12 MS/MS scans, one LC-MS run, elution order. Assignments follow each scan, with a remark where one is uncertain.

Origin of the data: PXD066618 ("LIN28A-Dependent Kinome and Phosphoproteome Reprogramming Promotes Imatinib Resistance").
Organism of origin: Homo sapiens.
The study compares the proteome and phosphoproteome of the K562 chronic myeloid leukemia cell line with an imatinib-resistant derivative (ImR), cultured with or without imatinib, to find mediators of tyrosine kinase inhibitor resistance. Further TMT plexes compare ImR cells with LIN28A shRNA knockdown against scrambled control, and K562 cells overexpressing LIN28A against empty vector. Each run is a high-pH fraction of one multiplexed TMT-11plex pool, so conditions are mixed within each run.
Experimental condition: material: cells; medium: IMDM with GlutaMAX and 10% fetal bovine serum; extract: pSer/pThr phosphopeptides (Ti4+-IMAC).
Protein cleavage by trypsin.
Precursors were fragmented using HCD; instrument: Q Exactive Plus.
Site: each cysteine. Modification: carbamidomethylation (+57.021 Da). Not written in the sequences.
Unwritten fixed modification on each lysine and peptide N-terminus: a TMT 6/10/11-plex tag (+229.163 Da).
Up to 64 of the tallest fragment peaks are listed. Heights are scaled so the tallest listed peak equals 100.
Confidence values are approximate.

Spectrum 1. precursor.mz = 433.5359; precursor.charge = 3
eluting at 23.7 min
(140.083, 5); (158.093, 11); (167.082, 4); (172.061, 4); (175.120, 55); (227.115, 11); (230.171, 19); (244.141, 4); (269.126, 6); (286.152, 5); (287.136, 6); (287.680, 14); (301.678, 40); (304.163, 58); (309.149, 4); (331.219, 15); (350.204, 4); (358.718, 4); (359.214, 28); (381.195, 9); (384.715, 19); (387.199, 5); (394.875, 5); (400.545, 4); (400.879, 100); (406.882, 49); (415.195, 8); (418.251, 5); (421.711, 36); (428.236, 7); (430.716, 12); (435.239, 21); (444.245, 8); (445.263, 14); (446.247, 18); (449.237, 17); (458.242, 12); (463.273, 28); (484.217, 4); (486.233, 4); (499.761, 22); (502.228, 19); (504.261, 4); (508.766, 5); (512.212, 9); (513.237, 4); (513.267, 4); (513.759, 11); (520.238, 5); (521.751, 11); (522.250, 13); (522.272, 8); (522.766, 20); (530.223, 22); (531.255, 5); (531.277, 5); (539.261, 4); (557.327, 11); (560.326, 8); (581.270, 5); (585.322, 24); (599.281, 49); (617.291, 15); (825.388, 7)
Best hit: ESRPS(ph)EER (95%)
Mods: phosphorylation on S5; Chemical formula: C46[13C]4H85N15[15N]O22P; Measured neutral mass: 1297.586 Da
Peak assignments:
* 175.12 = y1 +R
* 304.16 = y2 +E
* 359.21 = b1 +E
* 446.25 = b2 +S
* 301.68 = b3++ +R
* 350.20 = b4++ +P
* 158.09 = y1-NH3
* 286.15 = y2-H2O
* 287.14 = y2-NH3
* 415.20 = y3-H2O
* 502.23 = y4-H3PO4
* 599.28 = y5-H3PO4
* 421.71 = y7-H3PO4++
* 428.24 = b2-H2O
* 585.32 = b3-NH3
* 384.72 = b5-H3PO4++
* 449.24 = b6-H3PO4++
* 513.76 = b7-H3PO4++
* 331.22 = a1
* 418.25 = a2
* 400.88 = precursor-H3PO4+++
* 244.14 = internal-SR
* 230.17 = tag ion

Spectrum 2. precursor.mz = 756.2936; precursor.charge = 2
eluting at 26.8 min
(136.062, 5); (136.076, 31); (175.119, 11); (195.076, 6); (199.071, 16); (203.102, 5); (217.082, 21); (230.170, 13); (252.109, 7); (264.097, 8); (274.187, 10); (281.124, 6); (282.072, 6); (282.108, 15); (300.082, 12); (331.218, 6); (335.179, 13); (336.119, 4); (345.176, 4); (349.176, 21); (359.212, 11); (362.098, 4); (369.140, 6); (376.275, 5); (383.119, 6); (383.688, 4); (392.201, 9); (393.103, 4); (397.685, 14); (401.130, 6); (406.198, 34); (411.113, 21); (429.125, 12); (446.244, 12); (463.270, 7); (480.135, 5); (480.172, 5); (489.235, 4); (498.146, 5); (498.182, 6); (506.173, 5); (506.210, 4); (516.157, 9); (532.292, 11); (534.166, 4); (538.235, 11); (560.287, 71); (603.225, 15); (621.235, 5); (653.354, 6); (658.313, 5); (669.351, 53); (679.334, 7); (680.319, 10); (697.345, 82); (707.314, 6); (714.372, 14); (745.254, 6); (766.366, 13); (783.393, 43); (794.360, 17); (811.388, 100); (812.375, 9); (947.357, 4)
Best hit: ESNHNPS(ph)DSES (65%); alternatively ESNHNPSDS(ph)ES (5%); alternatively something unlisted (30%)
Measured neutral mass: 1510.573 Da
Peak assignments (best match):
* 359.21 = b1 +E
* 446.24 = b2 +S
* 560.29 = b3 +N
* 697.35 = b4 +H
* 811.39 = b5 +N
* 406.20 = b5++
* 217.08 = y2-H2O
* 506.17 = y5-H3PO4
* 603.23 = y6-H3PO4
* 679.33 = b4-H2O
* 680.32 = b4-NH3
* 794.36 = b5-NH3
* 397.69 = b5-NH3++
* 489.24 = b7-H3PO4++
* 331.22 = a1
* 532.29 = a3
* 669.35 = a4
* 783.39 = a5
* 707.31 = precursor-H3PO4++
* 252.11 = internal-NH
* 516.16 = internal-HNPS(ph)
* 230.17 = tag ion

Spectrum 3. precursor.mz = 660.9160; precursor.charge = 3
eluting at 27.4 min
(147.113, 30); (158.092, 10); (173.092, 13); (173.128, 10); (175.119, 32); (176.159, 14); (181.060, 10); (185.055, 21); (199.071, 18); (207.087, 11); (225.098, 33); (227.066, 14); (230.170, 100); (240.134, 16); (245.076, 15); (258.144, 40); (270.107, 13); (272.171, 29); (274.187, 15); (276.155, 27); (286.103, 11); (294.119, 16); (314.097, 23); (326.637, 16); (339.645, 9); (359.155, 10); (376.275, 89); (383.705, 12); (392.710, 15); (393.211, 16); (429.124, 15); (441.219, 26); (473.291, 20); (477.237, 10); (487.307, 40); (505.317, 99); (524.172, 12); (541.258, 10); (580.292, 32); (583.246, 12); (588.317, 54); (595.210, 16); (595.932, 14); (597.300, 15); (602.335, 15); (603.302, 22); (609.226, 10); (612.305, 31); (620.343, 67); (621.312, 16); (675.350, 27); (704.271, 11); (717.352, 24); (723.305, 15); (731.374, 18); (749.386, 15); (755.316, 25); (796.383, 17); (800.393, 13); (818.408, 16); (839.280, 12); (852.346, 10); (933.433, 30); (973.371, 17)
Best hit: unassigned
Measured neutral mass: 1979.726 Da

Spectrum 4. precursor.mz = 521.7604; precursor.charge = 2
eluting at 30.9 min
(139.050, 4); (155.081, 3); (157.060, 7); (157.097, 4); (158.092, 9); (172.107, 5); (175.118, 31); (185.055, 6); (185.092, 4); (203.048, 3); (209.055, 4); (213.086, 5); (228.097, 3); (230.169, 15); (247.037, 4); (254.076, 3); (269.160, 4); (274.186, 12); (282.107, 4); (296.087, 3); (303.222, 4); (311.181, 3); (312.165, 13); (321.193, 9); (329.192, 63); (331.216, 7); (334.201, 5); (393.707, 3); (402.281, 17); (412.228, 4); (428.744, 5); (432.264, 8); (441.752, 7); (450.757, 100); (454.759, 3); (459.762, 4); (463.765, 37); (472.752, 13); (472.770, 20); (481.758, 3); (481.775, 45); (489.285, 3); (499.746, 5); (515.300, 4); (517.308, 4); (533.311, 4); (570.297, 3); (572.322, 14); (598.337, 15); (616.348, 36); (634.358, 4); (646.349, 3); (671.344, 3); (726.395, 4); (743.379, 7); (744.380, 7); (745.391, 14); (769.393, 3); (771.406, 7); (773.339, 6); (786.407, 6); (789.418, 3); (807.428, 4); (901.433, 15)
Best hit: TTTT(ph)PGR (30%); alternatively something unlisted (70%)
Measured neutral mass: 1041.506 Da
Peak assignments:
* 175.12 = y1 +R
* 329.19 = y3 +PG
* 331.22 = b1 +T
* 432.26 = b2 +T
* 533.31 = b3 +T
* 158.09 = y1-NH3
* 311.18 = y3-H2O
* 312.17 = y3-NH3
* 412.23 = y4-H3PO4
* 515.30 = b3-H2O
* 616.35 = b4-H3PO4
* 303.22 = a1
* 472.77 = precursor-H3PO4++
* 230.17 = tag ion

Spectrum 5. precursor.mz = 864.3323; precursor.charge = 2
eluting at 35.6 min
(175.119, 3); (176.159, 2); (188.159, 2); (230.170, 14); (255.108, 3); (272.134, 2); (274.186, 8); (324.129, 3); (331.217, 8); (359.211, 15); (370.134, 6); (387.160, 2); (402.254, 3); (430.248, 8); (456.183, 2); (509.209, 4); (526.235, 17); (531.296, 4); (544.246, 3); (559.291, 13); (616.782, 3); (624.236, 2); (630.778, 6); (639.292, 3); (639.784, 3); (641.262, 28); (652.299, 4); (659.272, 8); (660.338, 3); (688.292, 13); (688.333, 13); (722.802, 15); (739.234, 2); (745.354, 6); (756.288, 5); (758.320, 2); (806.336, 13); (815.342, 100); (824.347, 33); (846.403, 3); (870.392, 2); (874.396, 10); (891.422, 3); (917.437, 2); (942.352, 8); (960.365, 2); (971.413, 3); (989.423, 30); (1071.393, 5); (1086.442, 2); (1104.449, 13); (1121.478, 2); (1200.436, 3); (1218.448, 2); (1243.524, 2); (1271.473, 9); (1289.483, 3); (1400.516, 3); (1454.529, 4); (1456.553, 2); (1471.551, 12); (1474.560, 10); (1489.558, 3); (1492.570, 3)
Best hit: not identified
Measured neutral mass: 1726.650 Da

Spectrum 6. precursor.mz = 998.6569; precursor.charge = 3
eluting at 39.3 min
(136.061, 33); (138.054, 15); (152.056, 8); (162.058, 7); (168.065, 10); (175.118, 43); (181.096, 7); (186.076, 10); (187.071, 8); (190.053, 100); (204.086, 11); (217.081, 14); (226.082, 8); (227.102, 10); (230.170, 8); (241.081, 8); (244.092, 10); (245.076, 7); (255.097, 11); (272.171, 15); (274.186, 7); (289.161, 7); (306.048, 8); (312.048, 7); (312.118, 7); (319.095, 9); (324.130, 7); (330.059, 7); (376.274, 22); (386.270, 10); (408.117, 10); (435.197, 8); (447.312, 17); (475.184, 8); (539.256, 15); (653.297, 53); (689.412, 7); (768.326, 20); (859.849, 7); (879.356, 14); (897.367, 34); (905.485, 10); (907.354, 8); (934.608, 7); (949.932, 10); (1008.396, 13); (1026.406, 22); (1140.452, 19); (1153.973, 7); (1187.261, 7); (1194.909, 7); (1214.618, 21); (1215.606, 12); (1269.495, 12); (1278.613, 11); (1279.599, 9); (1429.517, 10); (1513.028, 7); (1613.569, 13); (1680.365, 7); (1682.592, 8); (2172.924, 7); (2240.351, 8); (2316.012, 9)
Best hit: no peptide assigned
Measured neutral mass: 2992.949 Da

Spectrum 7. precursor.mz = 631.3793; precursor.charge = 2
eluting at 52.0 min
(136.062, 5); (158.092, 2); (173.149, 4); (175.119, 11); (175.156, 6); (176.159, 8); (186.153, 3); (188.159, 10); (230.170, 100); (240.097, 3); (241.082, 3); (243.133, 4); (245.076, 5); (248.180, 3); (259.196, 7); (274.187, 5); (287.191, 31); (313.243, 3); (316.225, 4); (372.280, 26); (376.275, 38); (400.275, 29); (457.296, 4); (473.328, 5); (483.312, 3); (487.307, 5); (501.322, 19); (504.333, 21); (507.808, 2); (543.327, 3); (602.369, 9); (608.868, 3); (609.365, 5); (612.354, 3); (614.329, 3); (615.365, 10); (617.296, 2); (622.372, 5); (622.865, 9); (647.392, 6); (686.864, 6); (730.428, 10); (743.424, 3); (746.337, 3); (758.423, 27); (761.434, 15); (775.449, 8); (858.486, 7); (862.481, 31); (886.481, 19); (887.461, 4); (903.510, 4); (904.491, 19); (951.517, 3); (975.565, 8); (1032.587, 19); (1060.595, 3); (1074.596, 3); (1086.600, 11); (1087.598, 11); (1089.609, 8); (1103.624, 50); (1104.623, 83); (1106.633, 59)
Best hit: GITEQQK (70%); alternatively something unlisted (30%)
Measured neutral mass: 1260.744 Da
Peak assignments:
* 376.28 = y1 +K
* 504.33 = y2 +Q
* 761.43 = y4 +EQ
* 862.48 = y5 +T
* 975.57 = y6 +I
* 287.19 = b1 +G
* 400.28 = b2 +I
* 501.32 = b3 +T
* 758.42 = b5 +EQ
* 886.48 = b6 +Q
* 487.31 = y2-NH3
* 615.37 = y3-NH3
* 743.42 = y4-H2O
* 483.31 = b3-H2O
* 612.35 = b4-H2O
* 259.20 = a1
* 372.28 = a2
* 473.33 = a3
* 730.43 = a5
* 858.49 = a6
* 622.37 = precursor-H2O++
* 622.87 = precursor-NH3++
* 230.17 = tag ion

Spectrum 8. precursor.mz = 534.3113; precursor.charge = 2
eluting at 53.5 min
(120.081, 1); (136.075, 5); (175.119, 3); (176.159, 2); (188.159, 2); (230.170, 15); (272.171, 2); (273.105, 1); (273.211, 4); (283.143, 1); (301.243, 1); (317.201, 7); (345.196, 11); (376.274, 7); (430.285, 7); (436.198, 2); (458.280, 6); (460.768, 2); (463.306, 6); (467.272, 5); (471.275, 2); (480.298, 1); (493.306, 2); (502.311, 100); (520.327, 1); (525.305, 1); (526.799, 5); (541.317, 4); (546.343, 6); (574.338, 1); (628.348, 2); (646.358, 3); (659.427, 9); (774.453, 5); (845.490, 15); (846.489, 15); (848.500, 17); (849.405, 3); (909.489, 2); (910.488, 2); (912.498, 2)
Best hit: no reliable match
Measured neutral mass: 1066.608 Da

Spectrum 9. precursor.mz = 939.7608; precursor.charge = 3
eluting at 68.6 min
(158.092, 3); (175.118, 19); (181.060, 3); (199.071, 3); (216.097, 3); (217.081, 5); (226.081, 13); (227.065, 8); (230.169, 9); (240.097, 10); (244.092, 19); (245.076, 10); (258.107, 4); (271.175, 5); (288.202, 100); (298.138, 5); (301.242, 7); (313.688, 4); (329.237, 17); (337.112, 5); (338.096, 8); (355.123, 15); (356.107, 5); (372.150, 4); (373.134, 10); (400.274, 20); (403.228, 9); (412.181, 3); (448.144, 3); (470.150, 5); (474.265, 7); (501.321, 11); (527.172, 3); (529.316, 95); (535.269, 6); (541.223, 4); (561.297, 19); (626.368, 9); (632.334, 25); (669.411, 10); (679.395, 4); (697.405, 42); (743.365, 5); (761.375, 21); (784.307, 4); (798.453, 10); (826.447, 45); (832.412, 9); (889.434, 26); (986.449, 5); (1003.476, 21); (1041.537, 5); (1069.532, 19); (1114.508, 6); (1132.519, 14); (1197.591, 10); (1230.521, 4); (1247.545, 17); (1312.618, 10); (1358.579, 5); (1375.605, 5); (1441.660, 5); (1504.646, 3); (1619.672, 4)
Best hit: unidentified
Measured neutral mass: 2816.261 Da

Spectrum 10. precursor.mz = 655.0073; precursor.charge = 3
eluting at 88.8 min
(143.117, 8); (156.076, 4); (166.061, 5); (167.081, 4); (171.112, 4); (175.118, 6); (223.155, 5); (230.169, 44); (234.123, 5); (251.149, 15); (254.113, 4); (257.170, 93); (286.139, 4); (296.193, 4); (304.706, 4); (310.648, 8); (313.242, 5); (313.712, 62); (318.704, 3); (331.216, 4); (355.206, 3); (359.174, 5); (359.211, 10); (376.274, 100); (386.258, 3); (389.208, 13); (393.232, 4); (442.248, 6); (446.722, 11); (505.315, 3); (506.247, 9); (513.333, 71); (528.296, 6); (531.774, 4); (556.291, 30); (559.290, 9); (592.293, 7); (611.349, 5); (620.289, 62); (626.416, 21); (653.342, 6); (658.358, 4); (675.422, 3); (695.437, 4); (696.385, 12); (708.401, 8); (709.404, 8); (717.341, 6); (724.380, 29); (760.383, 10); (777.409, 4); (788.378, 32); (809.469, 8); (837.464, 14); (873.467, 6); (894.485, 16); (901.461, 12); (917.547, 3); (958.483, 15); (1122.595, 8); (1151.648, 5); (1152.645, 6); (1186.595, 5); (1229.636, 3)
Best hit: EAEDNIREMLMARR (35%); alternatively something unlisted (65%)
Measured neutral mass: 1962.000 Da
Peak assignments:
* 175.12 = y1 +R
* 331.22 = y2 +R
* 777.41 = y6
* 389.21 = y6++
* 359.21 = b1 +E
* 559.29 = b3 +AE
* 788.38 = b5 +DN
* 901.46 = b6 +I
* 1186.60 = b8 +RE
* 760.38 = y6-NH3
* 230.17 = tag ion

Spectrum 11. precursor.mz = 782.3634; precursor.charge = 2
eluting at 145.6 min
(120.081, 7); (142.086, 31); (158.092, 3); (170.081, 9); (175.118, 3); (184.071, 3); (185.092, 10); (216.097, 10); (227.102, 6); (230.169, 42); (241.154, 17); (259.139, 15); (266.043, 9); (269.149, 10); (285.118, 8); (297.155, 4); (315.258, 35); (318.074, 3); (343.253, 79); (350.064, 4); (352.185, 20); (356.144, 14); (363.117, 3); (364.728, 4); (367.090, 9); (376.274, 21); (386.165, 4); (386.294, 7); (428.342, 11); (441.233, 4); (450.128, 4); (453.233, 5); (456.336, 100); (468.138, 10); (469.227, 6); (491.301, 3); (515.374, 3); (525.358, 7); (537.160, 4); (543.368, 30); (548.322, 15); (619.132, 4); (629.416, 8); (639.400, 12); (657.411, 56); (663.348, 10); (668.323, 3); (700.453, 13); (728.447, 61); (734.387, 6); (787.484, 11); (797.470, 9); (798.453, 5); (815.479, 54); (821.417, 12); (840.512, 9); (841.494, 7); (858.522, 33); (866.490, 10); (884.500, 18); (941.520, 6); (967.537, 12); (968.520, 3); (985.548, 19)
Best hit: no confident match
Measured neutral mass: 1562.712 Da

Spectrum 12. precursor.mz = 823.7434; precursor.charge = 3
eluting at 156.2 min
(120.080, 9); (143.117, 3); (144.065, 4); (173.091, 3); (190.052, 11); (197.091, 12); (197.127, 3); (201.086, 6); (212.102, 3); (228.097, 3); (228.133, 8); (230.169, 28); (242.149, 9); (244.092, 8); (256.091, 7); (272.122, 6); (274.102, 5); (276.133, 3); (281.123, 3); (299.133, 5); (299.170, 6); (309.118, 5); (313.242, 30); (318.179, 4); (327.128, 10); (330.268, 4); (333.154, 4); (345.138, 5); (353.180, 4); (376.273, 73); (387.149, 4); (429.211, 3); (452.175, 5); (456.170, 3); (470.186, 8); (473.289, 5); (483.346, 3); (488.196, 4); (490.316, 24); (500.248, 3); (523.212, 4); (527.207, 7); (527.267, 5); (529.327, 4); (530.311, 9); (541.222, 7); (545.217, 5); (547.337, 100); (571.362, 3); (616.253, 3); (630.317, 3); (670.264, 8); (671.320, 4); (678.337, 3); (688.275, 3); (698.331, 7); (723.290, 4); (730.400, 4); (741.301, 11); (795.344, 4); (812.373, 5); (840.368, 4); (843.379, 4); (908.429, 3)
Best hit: none found
Measured neutral mass: 2468.208 Da